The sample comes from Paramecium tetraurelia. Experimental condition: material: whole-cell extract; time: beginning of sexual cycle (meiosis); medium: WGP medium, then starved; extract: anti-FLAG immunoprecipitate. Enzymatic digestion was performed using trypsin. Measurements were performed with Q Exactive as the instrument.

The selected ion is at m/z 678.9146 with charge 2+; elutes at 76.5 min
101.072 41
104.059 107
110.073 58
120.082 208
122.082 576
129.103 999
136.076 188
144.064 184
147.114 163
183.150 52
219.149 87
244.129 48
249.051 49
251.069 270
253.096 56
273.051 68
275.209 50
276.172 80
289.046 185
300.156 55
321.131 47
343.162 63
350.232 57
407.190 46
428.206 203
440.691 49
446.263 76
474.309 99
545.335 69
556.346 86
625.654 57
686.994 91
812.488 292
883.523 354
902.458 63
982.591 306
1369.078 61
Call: VFKVAGPLVVAEK
Confidence: firm, 99%
Formula: C65H109N15O16; Precursor neutral mass: 1355.815 Da
Interpreted peaks: imm. F at 120.082, y1-H2O at 129.103, y1 at 147.114, a2 at 219.149, internal VAE at 300.156, y4 at 446.263, b4 at 474.309, b5 at 545.335, b8 at 812.488, y9 at 883.523, y10 at 982.591